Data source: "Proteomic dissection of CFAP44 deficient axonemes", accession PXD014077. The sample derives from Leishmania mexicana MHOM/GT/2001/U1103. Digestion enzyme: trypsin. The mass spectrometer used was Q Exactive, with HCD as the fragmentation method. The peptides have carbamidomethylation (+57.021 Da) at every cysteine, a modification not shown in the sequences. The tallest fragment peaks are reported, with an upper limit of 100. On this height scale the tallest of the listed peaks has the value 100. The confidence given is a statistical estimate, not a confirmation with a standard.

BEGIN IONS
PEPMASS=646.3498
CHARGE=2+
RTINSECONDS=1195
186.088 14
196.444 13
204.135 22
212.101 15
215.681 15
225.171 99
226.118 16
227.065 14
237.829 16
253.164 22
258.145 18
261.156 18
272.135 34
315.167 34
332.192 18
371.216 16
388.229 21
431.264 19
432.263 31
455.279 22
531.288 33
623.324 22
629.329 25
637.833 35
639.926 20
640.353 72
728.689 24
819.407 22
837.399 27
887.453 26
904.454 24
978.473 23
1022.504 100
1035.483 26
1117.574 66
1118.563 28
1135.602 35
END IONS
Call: RIANANYTVNR
Confidence: near certain
Calculated mass: 1290.6793 Da | Precursor mass error: +4.5 ppm | Bond coverage: 6 of 10 | Protein: Succinate dehydrogenase (LMXM_15_0990, E9AQ98)
Ion assignments: 1022.504 (y9), 640.353 (b6), 1117.574 (b10), 637.833 (precursor-NH3++), 1135.602 (y10), 315.167 (internal-TVN), 272.135 (y2-NH3), 1118.563 (y10-NH3), 887.453 (b8-NH3), 904.454 (b8), 253.164 (b2-NH3), 455.279 (b4), 819.407 (y7-H2O), 623.324 (b6-NH3), 388.229 (y3), 186.088 (internal-AN)